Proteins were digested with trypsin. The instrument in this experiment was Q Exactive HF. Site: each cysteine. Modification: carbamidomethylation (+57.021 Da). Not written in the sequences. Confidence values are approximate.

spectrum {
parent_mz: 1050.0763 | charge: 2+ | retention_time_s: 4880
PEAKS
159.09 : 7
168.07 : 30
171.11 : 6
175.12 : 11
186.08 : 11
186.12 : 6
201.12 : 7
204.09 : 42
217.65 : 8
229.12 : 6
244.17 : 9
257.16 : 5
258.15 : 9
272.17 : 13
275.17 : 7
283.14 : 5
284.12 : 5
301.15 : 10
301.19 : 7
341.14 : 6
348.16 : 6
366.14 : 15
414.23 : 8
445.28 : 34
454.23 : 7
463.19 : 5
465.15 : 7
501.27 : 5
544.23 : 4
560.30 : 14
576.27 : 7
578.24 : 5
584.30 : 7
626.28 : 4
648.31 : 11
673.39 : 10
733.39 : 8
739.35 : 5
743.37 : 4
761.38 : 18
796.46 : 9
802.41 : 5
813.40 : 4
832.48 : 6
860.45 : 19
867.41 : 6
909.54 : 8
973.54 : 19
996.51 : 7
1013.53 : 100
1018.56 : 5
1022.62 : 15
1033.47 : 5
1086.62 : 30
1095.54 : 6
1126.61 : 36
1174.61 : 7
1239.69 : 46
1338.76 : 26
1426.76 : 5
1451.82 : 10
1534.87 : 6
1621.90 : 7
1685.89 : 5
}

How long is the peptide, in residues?
It has 19 residues.

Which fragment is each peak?
275.17 is y2 +QK, 445.28 is y4 +GL, 560.30 is y5 +D, 673.39 is y6 +I, 802.41 is y7 +E, 1013.53 is y9 +PN, 1126.61 is y10 +L, 1239.69 is y11 +L, 1338.76 is y12 +V, 1685.89 is y15 +SM[Oxidation]I, 186.12 is b2 +GK, 301.15 is b3 +D, 414.23 is b4 +L, 501.27 is b5 +S, 648.31 is b6 +M[Oxidation], 761.38 is b7 +I, 860.45 is b8 +V, 973.54 is b9 +L, 1086.62 is b10 +L, 1426.76 is b13 +PNE, 257.16 is y2-H2O, 258.15 is y2-NH3, 996.51 is y9-NH3, 283.14 is b3-H2O, 284.12 is b3-NH3, 584.30 is b6-CH4SO, 743.37 is b7-H2O, 909.54 is b9-CH4SO, 733.39 is a7, 171.11 is int(GL), 201.12 is int(LS), 229.12 is int(DL), 341.14 is int(PNE), 348.16 is int(LSM[Oxidation]), 454.23 is int(LPNE), 463.19 is int(DLSM[Oxidation]), 626.28 is int(PNEIDG)

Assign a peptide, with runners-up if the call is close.
GKDLSM[Oxidation]IVLLPNEIDGLQK [0.99]

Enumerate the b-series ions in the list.
b2, b3, b4, b5, b6, b7, b8, b9, b10 and b13.

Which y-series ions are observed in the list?
y2, y4, y5, y6, y7, y9, y10, y11, y12 and y15.